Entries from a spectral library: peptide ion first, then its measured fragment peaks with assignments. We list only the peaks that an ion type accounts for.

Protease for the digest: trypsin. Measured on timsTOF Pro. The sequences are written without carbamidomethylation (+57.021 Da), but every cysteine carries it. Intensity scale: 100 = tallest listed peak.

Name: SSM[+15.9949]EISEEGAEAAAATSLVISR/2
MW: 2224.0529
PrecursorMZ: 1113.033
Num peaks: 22
262.149 15 y2
375.233 50 y3
451.147 27 b4
474.301 41 y4
536.232 20 a5
546.217 16 b5-H2O
564.230 98 b5
587.387 29 y5
651.265 15 b6
674.419 83 y6
775.459 70 y7
780.304 29 b7
846.498 100 y8
891.330 37 b8-H2O
909.349 25 b8
917.537 89 y9
988.575 62 y10
1037.404 48 b10
1059.618 37 y11
1188.658 42 y12
1308.520 13 b13
1316.702 27 y14
Match confidence: secure, 99%